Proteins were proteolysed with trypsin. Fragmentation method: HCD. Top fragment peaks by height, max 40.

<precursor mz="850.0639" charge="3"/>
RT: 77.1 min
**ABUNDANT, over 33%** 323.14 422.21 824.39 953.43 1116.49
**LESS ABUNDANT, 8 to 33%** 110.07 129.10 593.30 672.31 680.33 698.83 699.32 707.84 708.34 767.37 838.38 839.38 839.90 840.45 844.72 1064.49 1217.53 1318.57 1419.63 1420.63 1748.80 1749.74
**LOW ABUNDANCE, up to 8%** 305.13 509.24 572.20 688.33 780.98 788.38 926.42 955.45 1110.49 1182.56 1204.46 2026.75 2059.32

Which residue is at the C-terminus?
R (arginine).

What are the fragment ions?
- 593.30: y5
- 680.33: y6 +S
- 767.37: y7 +S
- 824.39: y8 +G
- 953.43: y9 +E
- 1116.49: y10 +Y
- 1217.53: y11 +T
- 1318.57: y12 +T
- 1419.63: y13 +T
- 1748.80: y16 +PTM
- 323.14: b3 +ANH
- 422.21: b4 +V
- 509.24: b5 +S
- 672.31: b6 +Y
- 305.13: b3-H2O
- 707.84: b13-H2O++
- 708.34: b13-NH3++
- 926.42: b17-NH3++
- 110.07: Imm-H
- 1420.63: y13 iso1

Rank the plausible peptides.
ANHVSYKPTMTTTYEGSSMSLSR 99%

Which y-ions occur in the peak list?
y5, y6, y7, y8, y9, y10, y11, y12, y13 and y16.

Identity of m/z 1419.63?
At m/z 1419.63 the ion is y13, which denotes the last 13 residues (TTTYEGSSMSLSR), charge 1+.